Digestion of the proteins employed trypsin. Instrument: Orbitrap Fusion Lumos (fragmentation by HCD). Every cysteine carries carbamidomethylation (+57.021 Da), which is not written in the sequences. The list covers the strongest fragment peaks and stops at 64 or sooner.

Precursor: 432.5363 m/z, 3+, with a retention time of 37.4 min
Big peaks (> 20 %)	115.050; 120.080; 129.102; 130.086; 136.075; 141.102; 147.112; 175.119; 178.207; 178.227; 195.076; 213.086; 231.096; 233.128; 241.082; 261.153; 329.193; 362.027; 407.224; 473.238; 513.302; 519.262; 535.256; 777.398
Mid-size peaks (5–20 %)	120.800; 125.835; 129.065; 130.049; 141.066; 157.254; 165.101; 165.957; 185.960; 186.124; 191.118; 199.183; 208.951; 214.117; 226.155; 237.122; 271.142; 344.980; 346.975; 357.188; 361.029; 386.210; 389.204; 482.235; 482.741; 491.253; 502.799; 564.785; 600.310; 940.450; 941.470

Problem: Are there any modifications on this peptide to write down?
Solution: Yes, it is modified: a diglycine remnant of ubiquitin on K5.

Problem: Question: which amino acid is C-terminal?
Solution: The residue is lysine (K).

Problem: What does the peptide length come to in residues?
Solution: Residues: 9.

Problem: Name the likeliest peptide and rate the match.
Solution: EEPYK(+114.04)MQEK (0.99)

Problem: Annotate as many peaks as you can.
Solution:
129.102	y1-H2O
130.086	y1-NH3
136.075	Imm-Y
147.112	y1
231.096	a2
241.082	b2-H2O
386.210	y3-H2O
389.204	y5(2+)
519.262	y7(2+)
535.256	y4
777.398	y5
940.450	y6

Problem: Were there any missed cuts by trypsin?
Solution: Zero.

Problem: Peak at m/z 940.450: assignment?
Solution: The ion y6 accounts for m/z 940.450: the last 6 residues (YKMQEK), charge 1+.

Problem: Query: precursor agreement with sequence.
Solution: That is an error of +0.6 ppm, since the calculated m/z is 432.5361.